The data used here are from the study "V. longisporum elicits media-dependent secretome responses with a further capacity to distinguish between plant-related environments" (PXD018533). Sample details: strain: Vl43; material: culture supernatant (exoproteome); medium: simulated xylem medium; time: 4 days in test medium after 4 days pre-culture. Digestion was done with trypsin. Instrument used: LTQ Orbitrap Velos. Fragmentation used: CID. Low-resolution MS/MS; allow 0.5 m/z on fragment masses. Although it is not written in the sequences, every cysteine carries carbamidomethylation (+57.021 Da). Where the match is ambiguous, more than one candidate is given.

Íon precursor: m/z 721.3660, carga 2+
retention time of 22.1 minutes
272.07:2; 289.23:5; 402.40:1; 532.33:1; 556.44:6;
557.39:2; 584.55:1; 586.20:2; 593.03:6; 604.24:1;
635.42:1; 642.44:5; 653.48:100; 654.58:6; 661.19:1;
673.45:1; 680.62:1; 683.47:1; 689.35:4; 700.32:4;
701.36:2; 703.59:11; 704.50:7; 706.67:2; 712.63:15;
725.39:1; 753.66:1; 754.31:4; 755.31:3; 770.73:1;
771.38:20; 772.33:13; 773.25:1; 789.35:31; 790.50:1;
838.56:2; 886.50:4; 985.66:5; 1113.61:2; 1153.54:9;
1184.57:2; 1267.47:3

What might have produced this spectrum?
ASVAQM(+15.99)NAPPGLNR [99%]

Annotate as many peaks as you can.
y2	289.23
y5	556.44
y6	653.48
y8	838.56
y9	985.66
y10	1113.61
y11	1184.57
y11++	593.03
y12++	642.44
b8	789.35
b9	886.50
b12	1153.54
b13	1267.47
b7-H2O	700.32
b8-H2O	771.38
precursor-H2O++	712.63
y5 13C	557.39
y6 13C	654.58
b8 13C	790.50

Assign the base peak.
The peak at m/z 653.48 belongs to y6, i.e. the last 6 residues (PPGLNR), charge 1+.

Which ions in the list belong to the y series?
y2, y5, y6, y8, y9, y10, y11 and y12.

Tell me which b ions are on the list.
b8, b9, b12 and b13.